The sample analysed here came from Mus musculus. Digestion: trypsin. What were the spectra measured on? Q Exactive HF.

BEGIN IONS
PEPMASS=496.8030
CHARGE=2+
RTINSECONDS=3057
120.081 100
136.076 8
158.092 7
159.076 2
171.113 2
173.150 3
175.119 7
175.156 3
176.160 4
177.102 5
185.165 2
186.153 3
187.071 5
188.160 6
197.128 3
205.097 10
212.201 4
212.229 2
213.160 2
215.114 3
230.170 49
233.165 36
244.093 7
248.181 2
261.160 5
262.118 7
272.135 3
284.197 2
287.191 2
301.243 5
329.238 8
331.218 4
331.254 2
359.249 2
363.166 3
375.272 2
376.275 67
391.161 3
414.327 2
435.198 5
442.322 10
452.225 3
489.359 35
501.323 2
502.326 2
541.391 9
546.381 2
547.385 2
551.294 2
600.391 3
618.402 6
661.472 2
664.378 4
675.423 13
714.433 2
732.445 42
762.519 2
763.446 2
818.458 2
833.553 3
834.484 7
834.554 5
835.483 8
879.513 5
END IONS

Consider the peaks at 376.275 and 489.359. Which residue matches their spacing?
The separation is 113.084, consistent with leucine or isoleucine (L/I) at residue mass 113.084.

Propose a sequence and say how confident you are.
IFGGEIK(tmt)
Match confidence: very strong, 99%
Close rivals: none in contention

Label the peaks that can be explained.
immonium F = 120.081, y1 = 376.275, intact tag = 230.170, y5 = 732.445, a2 = 233.165, y2 = 489.359, y4 = 675.423, FG internal = 205.097, GGE internal = 244.093, FGG internal = 262.118, y3 = 618.402, b2 = 261.160, FG-CO internal = 177.102, y6 = 879.513, GE internal = 187.071, FGGE internal = 391.161, y3-H2O = 600.391, y1-NH3 = 359.249, y5-H2O = 714.433, GE-CO internal = 159.076

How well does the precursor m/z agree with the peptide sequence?
The calculated m/z is 496.8025, so the error is +0.9 ppm.

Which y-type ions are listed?
y1, y2, y3, y4, y5 and y6.

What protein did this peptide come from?
Protein disulfide-isomerase (P4hb, P09103), residues 250 to 256.

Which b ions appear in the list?
b2.